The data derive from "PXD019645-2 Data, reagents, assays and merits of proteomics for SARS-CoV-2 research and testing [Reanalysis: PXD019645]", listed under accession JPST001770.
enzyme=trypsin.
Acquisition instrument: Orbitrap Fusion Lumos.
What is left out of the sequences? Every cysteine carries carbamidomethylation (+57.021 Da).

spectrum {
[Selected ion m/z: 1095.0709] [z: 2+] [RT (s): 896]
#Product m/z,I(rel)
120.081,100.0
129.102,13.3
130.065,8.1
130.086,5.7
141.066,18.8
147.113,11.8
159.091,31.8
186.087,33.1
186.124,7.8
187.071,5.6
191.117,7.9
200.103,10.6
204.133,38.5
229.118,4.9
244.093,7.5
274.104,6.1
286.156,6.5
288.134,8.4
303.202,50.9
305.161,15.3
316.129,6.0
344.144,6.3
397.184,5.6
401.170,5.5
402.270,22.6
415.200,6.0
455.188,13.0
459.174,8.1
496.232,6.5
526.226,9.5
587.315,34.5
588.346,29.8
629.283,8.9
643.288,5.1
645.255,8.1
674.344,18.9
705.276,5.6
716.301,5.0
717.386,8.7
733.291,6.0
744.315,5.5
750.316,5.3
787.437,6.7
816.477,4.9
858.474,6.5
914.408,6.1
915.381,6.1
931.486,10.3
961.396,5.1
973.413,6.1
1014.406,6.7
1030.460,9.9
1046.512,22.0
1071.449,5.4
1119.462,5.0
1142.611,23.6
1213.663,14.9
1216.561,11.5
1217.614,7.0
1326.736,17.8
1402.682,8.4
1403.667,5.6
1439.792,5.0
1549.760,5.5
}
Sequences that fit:
1. AQYSNWLLAGNLALSPTGNAK [very strong]
PTMs: none | Elemental formula: C98H153N27O30 | Bonds covered: 10 of 20 | Neutral mass: 2188.127 Da | Stretches of unproven order: A1-Q2, Y3-W6, G10-L12, P16-A20
Explained peaks:
129.102	y(1)-H2O
130.086	y(1)-NH3
147.113	y(1)
159.091	W immonium
200.103	b(2)
587.315	y(6)
674.344	y(7)
733.291	b(6)-NH3
750.316	b(6)
787.437	y(8)
858.474	y(9)
1142.611	y(12)
1213.663	y(13)
1326.736	y(14)